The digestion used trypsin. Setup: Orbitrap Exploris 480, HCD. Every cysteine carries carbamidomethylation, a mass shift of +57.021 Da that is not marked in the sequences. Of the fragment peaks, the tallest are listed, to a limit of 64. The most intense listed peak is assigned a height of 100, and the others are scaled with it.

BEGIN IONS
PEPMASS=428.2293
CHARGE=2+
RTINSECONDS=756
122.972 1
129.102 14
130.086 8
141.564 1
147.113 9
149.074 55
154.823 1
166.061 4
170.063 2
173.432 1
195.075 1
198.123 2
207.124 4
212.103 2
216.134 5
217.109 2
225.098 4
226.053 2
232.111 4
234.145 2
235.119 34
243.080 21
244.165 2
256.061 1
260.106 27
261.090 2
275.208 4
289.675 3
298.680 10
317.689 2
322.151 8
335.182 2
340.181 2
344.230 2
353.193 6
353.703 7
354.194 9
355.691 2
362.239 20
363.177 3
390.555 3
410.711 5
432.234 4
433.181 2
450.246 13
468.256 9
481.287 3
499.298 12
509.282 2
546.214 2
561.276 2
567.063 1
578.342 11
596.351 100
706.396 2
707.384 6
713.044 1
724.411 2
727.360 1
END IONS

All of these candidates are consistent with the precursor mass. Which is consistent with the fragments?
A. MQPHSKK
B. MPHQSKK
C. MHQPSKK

Choose A, MQPHSKK.

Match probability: 99%
Marked peaks:
y1-H2O+ 129.102
y1-NH3+ 130.086
y1+ 147.113
SK-H2O internal 198.123
PH-CO internal 207.124
SK internal 216.134
HS internal 225.098
a2+ 232.111
PH internal 235.119
b2-NH3+ 243.080
b2+ 260.106
y2+ 275.208
y5-H2O++ 289.675
y5++ 298.680
PHS internal 322.151
HSK-H2O internal 335.182
y3-H2O+ 344.230
HSK internal 353.193
y6-H2O++ 353.703
y6-NH3++ 354.194
y3+ 362.239
QPH internal 363.177
PHSK internal 450.246
y4-H2O+ 481.287
y4+ 499.298
y5-H2O+ 578.342
y5+ 596.351
y6-H2O+ 706.396
y6-NH3+ 707.384
y6+ 724.411